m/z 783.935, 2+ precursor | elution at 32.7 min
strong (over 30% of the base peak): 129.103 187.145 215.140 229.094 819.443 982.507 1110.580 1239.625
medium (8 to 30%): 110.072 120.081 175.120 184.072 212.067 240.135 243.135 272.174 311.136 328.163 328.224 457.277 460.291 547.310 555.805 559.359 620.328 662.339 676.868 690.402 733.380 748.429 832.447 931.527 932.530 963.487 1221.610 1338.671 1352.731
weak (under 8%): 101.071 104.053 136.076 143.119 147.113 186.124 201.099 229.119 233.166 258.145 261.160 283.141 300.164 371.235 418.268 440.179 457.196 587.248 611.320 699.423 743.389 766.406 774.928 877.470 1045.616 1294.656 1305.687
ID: TLIEKYEMVLTAR
Reliability: 0.99
PTMs: none | Chemical formula: C70H119N17O21S | Calculated mass: 1565.8487 Da | Cleavages seen: 9 of 12 | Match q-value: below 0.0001 | From protein: Uncharacterized protein (MMP0479, Q6LZZ4) | Residues: 17-29 | Protein's organism: Methanococcus maripaludis
Peak annotations:
| m/z | ion |
|---|---|
| 104.053 | imm(M) |
| 136.076 | imm(Y) |
| 175.120 | y1 |
| 187.145 | a2 |
| 215.140 | b2 |
| 240.135 | internal EK-H2O |
| 243.135 | internal IE |
| 258.145 | internal EK |
| 328.224 | b3 |
| 460.291 | y4 |
| 555.805 | y9²⁺ |
| 559.359 | y5 |
| 611.320 | y10-H2O²⁺ |
| 620.328 | y10²⁺ |
| 676.868 | y11²⁺ |
| 690.402 | y6 |
| 748.429 | b6 |
| 774.928 | precursor-H2O²⁺ |
| 819.443 | y7 |
| 877.470 | b7 |
| 982.507 | y8 |
| 1352.731 | y11 |
Likely also present: NNVEFMVADEASLK/2 at m/z 783.88, with y1 147.113, b2 229.094, b3 328.163, y4 418.268, y5 547.310, y6 662.339, y7 733.380, y8 832.447, y9 963.487, y12 1338.671

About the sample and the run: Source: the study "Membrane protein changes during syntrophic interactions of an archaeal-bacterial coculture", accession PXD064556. Organisms in this study: Nitratidesulfovibrio vulgaris str. Hildenborough and Methanococcus maripaludis S2. Sample conditions: material: whole cells; medium: CCMA medium, anaerobic, 37 °C; time: stationary phase. Proteins were cut into peptides with trypsin. Recorded with HCD fragmentation (instrument: Orbitrap Exploris 480).